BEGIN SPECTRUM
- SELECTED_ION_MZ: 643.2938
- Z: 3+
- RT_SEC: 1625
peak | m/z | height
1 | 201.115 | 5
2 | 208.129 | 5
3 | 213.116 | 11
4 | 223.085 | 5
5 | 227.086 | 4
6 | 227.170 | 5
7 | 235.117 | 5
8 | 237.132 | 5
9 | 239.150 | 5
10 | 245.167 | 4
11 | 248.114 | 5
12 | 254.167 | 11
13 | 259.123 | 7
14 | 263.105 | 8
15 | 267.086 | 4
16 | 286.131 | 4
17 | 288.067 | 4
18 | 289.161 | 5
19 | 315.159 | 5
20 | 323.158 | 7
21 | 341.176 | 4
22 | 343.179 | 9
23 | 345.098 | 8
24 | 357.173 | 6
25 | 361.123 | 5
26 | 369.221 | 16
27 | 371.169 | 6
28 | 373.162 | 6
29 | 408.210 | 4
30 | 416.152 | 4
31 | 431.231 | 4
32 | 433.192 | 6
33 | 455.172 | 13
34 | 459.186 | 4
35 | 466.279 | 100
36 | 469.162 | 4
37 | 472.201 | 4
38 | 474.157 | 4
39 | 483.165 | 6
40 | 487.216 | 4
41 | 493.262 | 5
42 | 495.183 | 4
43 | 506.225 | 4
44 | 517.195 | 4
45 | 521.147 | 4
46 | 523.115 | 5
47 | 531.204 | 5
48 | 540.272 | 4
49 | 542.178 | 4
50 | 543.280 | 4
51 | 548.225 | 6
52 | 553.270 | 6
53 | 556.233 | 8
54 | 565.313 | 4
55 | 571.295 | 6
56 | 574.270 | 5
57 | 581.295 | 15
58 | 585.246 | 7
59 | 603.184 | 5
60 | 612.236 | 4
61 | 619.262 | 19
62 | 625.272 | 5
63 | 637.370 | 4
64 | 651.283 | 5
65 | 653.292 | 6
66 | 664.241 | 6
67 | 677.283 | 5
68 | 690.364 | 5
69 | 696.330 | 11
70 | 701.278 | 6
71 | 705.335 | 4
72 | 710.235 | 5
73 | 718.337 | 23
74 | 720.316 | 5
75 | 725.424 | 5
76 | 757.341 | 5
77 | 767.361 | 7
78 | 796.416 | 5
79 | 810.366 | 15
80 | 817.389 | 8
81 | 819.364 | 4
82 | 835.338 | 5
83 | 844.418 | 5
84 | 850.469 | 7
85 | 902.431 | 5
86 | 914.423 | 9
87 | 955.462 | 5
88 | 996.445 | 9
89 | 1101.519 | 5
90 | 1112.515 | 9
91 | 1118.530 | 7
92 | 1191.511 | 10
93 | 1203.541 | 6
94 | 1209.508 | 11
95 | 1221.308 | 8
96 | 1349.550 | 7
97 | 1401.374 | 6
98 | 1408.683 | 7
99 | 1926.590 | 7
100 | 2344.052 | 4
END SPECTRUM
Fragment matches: 213.12 = y(2), 235.12 = a(2), 263.11 = b(2), 345.10 = internal NDD, 357.17 = internal LGDA, 369.22 = y(3), 433.19 = b(4), 466.28 = y(4), 548.23 = b(5), 556.23 = y(10)++, 581.30 = y(5), 619.26 = b(6), 696.33 = y(6), 718.34 = b(7), 810.37 = y(7), 817.39 = b(8), 914.42 = b(9)-H2O, 996.45 = y(9), 1118.53 = b(11)
Sequence: FDLGDAVVDGENDDPRPP
Estimated probability: 99%
Mods: none
Error: +0.0 ppm
Source protein: CD99 antigen (CD99, P14209)
Residues: 53-70
Taxon: Homo sapiens
Neutral mass: 1926.860 Da
Residues whose order the peaks leave open: F1-D2, L3-G4, G10-E11

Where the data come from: The biological source of the sample is Homo sapiens. The sample: run type: fraction series; strain: IHW09031; material: HLA-homozygous B lymphoblastoid cells; medium: RPMI with 15% fetal bovine serum and sodium pyruvate; extract: HLA-DQ-bound peptides (SPVL3 antibody affinity eluate); fraction: RP-HPLC fraction 21. The experiment did not involve protease digestion of the sample. Measurements were performed with TripleTOF 5600 as the instrument.